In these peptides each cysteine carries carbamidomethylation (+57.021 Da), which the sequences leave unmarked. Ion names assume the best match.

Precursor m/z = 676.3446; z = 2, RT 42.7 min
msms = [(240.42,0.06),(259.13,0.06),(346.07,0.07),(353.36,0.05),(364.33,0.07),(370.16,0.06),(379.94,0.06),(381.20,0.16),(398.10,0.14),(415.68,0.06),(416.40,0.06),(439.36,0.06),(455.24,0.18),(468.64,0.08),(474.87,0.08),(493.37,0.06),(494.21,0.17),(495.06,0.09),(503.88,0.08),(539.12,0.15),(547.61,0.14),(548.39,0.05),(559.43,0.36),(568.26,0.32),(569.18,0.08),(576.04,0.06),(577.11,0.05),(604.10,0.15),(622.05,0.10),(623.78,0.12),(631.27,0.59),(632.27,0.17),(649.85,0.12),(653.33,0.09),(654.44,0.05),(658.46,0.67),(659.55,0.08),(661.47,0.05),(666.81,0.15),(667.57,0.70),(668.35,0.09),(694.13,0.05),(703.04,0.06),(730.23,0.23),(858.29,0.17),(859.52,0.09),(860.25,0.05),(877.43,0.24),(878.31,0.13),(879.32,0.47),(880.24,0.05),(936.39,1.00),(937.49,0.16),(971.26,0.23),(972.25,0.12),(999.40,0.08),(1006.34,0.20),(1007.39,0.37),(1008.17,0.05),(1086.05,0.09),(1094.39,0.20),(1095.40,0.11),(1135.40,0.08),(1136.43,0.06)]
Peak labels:
* 398.10 = b5-H2O+
* 455.24 = b6-H2O+
* 468.64 = y9++
* 539.12 = y5+
* 547.61 = y11++
* 653.33 = y6+
* 654.44 = y6+ 13C
* 667.57 = prec-H2O++
* 879.32 = y8+
* 880.24 = y8+ 13C
* 936.39 = y9+
* 937.49 = y9+ 13C
* 999.40 = b11+
* 1007.39 = y10+
* 1094.39 = y11+
Top candidate: SGLSAGPENGELSK[+6.0201]
Confidence: very strong, 99%
Modified residues: a heavy SILAC label on K14
Chemical formula: C49[13C]6H92N16O23
Explained intensity: 37%
Bonds covered: 7 of 13
Residues the ladder does not order: S1-L3, P7-E8, G10-E11, L12-K14

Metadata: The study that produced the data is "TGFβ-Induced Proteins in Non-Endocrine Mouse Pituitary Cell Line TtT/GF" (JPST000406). Taxon: Mus musculus. Sample details: strain: TtT/GF; material: cultured cells; silac mix: vehicle (light) and TGFβ (heavy); fraction: fraction 4. The protease here was trypsin. The data come from LTQ Orbitrap. The fragment scans are low resolution (about ±0.5 m/z).